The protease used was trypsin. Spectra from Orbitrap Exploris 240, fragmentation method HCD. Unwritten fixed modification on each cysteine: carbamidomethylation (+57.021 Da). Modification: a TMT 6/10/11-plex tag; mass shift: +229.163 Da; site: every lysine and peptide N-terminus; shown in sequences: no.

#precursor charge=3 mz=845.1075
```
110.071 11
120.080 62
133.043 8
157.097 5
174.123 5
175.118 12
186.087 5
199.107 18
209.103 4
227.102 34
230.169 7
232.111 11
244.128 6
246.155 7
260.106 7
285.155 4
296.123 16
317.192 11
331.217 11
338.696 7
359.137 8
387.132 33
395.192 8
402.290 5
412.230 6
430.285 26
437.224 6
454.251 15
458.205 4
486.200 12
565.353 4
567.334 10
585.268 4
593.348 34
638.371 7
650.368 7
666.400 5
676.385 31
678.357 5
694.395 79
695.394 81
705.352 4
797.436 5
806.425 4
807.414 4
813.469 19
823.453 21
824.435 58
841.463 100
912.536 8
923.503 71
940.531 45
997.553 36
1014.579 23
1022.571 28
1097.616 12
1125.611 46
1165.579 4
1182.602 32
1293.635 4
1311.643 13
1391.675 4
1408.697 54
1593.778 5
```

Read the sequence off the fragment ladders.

The precursor has m/z 845.1075 and charge 3+, which gives a neutral mass of 2532.301 Da.

Series: y; read from: C-terminus; start: water plus a proton (19.018):
y1 175.118: +156.100 = R
y2 246.155: +71.037 = A
y3 317.192: +71.037 = A
y4 454.251: +137.059 = H
y5 567.334: +113.083 = L/I
y6 638.371: +71.037 = A
y7 695.394: +57.023 = G
y8 824.435: +129.041 = E
y9 923.503: +99.068 = V
y10 1022.571: +99.068 = V
y11 1182.602: +160.031 = C(+57.02)
y12 1311.643: +129.041 = E
y13 1408.697: +97.054 = P
y15 1593.778: +185.081 = a gap consistent with A + N, or G + Q
From the final y ion to the whole peptide (MH+): 939.53 = residues not identified by this step

Reading from the N-terminal end, the b series starts at a proton (1.007):
b1 331.217: +330.210 = T with the terminal +229.16
b2 430.285: +99.068 = V
b3 593.348: +163.063 = Y
b4 694.395: +101.047 = T
b5 841.463: +147.068 = F
b6 940.531: +99.068 = V
b7 997.553: +57.022 = G
b8 1125.611: +128.058 = Q

The spectrum matches TVYTFVGQPECVVEGALHAAR, whose calculated mass is 2532.300 Da. Telling L from I takes more than these masses.

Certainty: confident
Peak labels: b5 = 841.46, y7 = 695.39, b4 = 694.40, y9 = 923.50, Imm-F = 120.08, y8 = 824.44, y13 = 1408.70, b8 = 1125.61, b6 = 940.53, b7 = 997.55, b3 = 593.35, int PE = 227.10, int PEC = 387.13, y11 = 1182.60, b4-H2O = 676.39, y10 = 1022.57, b2 = 430.29, b5-H2O = 823.45, a5 = 813.47, int PE-CO = 199.11, y4 = 454.25, y12 = 1311.64, y1 = 175.12, a8 = 1097.62, int PECV = 486.20, y3 = 317.19, Imm-H = 110.07, b1 = 331.22, int CV-CO = 232.11, y5 = 567.33, Imm-C(cam) = 133.04, a6 = 912.54, int CV = 260.11, intact tag = 230.17, y6 = 638.37, y2 = 246.16, y4-NH3 = 437.22, y15 = 1593.78, a4 = 666.40, a2 = 402.29, int GQ = 186.09, int VG = 157.10, y12-H2O = 1293.64, a3 = 565.35, y8-H2O = 806.43, y13-NH3 = 1391.68, int HA = 209.10, int PECVV = 585.27, y8-NH3 = 807.41, y11-NH3 = 1165.58, int VGQ = 285.16